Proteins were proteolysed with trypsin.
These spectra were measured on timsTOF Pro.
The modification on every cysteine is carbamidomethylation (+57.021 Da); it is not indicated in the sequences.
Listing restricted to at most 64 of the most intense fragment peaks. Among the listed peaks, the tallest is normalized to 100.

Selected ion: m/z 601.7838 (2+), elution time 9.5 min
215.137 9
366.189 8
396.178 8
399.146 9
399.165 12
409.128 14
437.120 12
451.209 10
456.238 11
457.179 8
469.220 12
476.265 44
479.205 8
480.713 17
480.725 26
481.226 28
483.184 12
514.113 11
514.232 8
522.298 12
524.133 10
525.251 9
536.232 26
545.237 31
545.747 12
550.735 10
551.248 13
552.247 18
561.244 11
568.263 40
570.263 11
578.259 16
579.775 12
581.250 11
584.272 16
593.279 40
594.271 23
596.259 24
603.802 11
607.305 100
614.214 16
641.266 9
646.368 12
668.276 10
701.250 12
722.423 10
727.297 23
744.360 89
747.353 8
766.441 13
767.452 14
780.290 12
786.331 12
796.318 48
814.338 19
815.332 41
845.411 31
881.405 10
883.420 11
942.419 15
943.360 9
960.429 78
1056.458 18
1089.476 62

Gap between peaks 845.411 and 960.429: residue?
That is a gap of 115.018, so it matches aspartate (D) (residue mass 115.027).

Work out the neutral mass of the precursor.
Take the m/z, subtract 1.00728, multiply what remains by 2, and you get 1201.553 Da.

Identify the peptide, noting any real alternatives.
  LEDTHMSLEK, probability 0.99

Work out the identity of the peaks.
m/z 215.14: a2
m/z 457.18: internal-THMS
m/z 469.22: internal-HMSL
m/z 476.27: y4
m/z 480.73: y8++
m/z 481.23: y8++ isotope
m/z 536.23: y9-H2O++
m/z 545.24: y9++
m/z 568.26: a5
m/z 578.26: b5-H2O
m/z 593.28: precursor-NH3++
m/z 596.26: b5
m/z 607.31: y5
m/z 727.30: b6
m/z 744.36: y6
m/z 786.33: a7
m/z 796.32: b7-H2O
m/z 814.34: b7
m/z 845.41: y7
m/z 942.42: y8-H2O
m/z 960.43: y8
m/z 1056.46: b9
m/z 1089.48: y9

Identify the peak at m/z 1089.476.
The peak at m/z 1089.476 is assigned to y9, which represents the last 9 residues (EDTHMSLEK), charge 1+.

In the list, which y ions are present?
y4, y5, y6, y7, y8 and y9.

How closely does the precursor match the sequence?
Theoretical m/z 601.7897; mass error -9.8 ppm.